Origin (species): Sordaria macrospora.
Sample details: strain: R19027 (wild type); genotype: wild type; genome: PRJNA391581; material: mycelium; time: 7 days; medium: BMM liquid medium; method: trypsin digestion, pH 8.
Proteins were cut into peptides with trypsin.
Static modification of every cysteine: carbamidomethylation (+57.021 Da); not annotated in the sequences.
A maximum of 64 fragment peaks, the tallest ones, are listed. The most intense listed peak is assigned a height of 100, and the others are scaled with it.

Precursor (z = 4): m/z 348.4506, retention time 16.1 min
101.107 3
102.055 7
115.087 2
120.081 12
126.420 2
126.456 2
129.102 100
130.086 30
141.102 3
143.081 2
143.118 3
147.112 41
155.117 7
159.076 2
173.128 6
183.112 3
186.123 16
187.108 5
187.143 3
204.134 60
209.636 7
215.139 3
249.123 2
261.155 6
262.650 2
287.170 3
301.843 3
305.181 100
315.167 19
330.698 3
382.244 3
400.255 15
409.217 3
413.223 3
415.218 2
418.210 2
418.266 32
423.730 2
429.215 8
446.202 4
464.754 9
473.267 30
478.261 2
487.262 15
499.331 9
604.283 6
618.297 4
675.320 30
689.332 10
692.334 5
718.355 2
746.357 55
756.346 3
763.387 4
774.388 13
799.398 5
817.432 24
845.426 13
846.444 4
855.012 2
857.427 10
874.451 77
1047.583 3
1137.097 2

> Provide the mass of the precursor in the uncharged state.
It is 1389.773 Da, since (m/z − 1.00728) × 4 gives that value.

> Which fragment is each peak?
147.112: y1 +K; 204.134: y2 +G; 305.181: y3 +T; 418.266: y4 +L; 209.636: y4(2+); 817.432: b7; 409.217: b7(2+); 874.451: b8 +G; 487.262: b9(2+) +V; 129.102: y1-18; 130.086: y1-17; 186.123: y2-18; 187.108: y2-17; 287.170: y3-18; 400.255: y4-18; 183.112: b2-17; 262.650: b5-17(2+); 857.427: b8-17; 429.215: b8-17(2+); 478.261: b9-18(2+); 101.107: a1; 115.087: internal AA-28; 143.081: internal AA; 159.076: internal TG; 187.143: internal LT-28; 215.139: internal LT; 413.223: internal AANR; 102.055: imm E; 120.081: imm F

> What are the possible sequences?
KAANRFEGVLTGK
Confidence: 99%

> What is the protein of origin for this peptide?
Glutamate dehydrogenase (SMACR_07546, A0A8S9A0U9), residues 171 to 183.

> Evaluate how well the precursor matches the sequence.
The theoretical m/z is 348.4505, which gives an error of +0.3 ppm.